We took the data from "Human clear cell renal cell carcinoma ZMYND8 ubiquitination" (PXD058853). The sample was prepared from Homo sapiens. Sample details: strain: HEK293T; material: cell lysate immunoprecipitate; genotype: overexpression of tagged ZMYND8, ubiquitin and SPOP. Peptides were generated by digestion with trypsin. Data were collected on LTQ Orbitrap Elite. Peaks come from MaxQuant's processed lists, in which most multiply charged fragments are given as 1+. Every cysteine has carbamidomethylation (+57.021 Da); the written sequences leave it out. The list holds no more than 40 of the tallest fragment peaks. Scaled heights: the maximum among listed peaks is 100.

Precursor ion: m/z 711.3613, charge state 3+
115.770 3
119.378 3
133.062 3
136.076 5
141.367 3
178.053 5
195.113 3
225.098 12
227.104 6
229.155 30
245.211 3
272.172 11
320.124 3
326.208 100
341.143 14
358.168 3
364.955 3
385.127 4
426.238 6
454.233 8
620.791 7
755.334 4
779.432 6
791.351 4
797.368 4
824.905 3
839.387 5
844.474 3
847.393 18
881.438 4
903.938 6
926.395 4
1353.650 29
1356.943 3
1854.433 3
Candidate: SHCIAEVEKDAIPENLPPL, 0.99
Modified residues: only the fixed ones
Calculated monoisotopic mass: 2131.0620 Da
Matched intensity: 75%
Backbone bonds with an ion: 8 of 18
Source protein: Albumin (ALB, P02769)
Location: 310-328
Organism: Bos taurus
Observed mass: 2131.062 Da
Specificity: one end was not made by the enzyme
Peak labels: 229.155 is y2; 326.208 is y3; 779.432 is y7; 225.098 is b2; 385.127 is b3; 797.368 is b7; 620.791 is b11^2; 1353.650 is b12; 847.393 is b15^2; 903.938 is b16^2; 195.113 is int PP; 227.104 is int PE; 341.143 is int PEN; 454.233 is int IPEN